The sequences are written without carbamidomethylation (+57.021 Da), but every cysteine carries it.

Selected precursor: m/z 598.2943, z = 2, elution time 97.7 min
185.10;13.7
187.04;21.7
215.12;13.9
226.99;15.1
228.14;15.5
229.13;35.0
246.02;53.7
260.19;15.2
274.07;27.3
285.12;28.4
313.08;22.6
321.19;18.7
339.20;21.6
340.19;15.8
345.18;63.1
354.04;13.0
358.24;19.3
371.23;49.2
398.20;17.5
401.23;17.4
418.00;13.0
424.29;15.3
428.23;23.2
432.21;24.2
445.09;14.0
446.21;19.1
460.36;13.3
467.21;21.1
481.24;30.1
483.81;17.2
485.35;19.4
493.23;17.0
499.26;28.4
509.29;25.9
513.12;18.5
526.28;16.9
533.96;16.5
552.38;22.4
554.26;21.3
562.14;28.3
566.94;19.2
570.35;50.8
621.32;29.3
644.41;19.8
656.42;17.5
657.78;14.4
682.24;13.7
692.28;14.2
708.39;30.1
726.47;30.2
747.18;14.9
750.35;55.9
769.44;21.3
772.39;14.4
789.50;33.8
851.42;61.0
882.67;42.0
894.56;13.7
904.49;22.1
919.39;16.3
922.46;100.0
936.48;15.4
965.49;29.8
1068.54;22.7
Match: CLATGNFGDLK
Confidence: 99%
Modified residues: only the fixed ones
Explained intensity: 30%
Cleavages seen: 5 of 10
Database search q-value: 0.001
Taxon: Leishmania donovani
Observed mass: 1194.574 Da
Order taken from the database: C1-L2, G5-F7, G8-D9, L10-K11
Explained peaks:
246.02: a2
260.19: y2
274.07: b2
345.18: b3
428.23: b4-H2O
432.21: y4
446.21: b4
750.35: y7
851.42: y8
919.39: b9-NH3
922.46: y9
936.48: b9

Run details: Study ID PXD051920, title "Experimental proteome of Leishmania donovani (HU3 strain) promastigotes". Origin (species): Leishmania donovani. The digestion used trypsin. Measurements were performed with LTQ Orbitrap Velos as the instrument. The fragment scans are low resolution (about ±0.5 m/z).